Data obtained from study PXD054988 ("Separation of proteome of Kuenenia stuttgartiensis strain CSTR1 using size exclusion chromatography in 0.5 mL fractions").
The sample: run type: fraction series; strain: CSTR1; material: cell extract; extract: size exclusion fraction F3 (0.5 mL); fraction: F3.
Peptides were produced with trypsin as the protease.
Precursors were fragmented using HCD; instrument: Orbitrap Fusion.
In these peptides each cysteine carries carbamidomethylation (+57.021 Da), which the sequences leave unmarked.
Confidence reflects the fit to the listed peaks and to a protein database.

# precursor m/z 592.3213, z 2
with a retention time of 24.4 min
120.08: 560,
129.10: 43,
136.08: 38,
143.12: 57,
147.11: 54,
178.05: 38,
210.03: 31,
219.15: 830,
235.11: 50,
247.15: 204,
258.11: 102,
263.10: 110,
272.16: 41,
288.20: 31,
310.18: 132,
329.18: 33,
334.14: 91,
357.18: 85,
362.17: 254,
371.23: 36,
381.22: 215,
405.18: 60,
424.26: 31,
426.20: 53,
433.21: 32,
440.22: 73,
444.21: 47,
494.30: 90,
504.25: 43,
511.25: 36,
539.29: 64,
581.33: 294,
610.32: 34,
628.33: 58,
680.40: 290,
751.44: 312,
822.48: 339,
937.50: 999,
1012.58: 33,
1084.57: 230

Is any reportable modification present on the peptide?
None.

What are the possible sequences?
VFDAAVSIAYK, 0.99

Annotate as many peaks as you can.
y1 at 147.11, y2 at 310.18, y3 at 381.22, y4 at 494.30, y5 at 581.33, y6 at 680.40, y7 at 751.44, y8 at 822.48, y9 at 937.50, y10 at 1084.57, b2 at 247.15, b3 at 362.17, b4 at 433.21, b5 at 504.25, y1-H2O at 129.10, a2 at 219.15, int(AY) at 235.11, int(DAA) at 258.11, int(FD) at 263.10, int(SIA) at 272.16, int(AAVS) at 329.18, int(FDA) at 334.14, int(DAAV) at 357.18, int(AVSI) at 371.23, int(FDAA) at 405.18, immonium F at 120.08, immonium Y at 136.08

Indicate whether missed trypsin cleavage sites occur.
None present.